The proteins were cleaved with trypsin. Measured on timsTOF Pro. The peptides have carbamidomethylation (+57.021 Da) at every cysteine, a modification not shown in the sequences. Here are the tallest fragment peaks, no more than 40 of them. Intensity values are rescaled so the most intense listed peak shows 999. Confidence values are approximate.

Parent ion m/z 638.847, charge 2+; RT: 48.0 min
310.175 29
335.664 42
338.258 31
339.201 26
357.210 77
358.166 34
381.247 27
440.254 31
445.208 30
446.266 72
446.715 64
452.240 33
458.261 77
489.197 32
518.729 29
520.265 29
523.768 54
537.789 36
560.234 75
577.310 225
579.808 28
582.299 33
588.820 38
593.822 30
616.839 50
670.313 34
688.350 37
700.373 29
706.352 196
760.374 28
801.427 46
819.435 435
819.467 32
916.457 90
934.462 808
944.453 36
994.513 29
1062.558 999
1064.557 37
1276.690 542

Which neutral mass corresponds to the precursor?
M = (m/z − 1.00728) × 2 = 1275.679 Da.

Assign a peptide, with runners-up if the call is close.
TIKDLEMAISR
Est. probability: 99%
Close rivals: none found

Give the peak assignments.
y9 (1062.558); y8 (934.462); p (1276.690); y7 (819.435); y5 (577.310); y6 (706.352); y8-H2O (916.457); b4 (458.261); internal IKD (357.210); y4 (446.266); y7-H2O (801.427); internal DLEM (489.197); internal LEMA (445.208); y10-NH3++ (579.808)